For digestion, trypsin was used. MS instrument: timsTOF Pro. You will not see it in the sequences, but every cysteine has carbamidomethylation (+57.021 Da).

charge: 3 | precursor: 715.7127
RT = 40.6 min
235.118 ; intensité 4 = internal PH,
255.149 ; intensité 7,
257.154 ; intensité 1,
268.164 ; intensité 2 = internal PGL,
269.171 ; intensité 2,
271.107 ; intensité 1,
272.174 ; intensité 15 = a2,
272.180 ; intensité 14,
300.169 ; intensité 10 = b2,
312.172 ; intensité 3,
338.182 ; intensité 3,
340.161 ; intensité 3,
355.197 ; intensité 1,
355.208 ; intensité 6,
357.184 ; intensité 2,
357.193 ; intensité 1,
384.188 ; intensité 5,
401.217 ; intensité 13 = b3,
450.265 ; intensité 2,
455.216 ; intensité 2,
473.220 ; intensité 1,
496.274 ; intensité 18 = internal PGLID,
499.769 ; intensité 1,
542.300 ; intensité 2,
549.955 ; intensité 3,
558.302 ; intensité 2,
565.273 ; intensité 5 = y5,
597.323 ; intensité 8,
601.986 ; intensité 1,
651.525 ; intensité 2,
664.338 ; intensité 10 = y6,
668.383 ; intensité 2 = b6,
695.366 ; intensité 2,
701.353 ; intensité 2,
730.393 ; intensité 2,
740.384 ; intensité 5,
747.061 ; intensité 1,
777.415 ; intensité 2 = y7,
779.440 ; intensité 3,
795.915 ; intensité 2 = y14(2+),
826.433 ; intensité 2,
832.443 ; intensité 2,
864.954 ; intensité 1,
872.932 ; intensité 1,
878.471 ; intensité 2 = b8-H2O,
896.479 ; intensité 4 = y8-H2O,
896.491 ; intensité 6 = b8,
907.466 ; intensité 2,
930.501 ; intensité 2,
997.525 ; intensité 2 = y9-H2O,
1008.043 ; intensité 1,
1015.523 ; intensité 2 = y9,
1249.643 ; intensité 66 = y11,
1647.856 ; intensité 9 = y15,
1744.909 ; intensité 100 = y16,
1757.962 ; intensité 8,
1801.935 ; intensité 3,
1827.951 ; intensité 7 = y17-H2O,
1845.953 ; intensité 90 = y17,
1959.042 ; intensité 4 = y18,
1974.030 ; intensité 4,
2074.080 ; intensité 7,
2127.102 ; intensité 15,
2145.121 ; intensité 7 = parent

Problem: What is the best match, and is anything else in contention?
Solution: WITPGLIDPHTHLVFAGDR [0.99]

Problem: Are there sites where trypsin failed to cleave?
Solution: Missed sites: 0.

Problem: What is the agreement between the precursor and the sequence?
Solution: Calculation gives m/z 715.7128, hence an error of -0.2 ppm.

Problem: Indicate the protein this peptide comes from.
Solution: Imidazolonepropionase (hutI, B8H2S2), residues 61 to 79.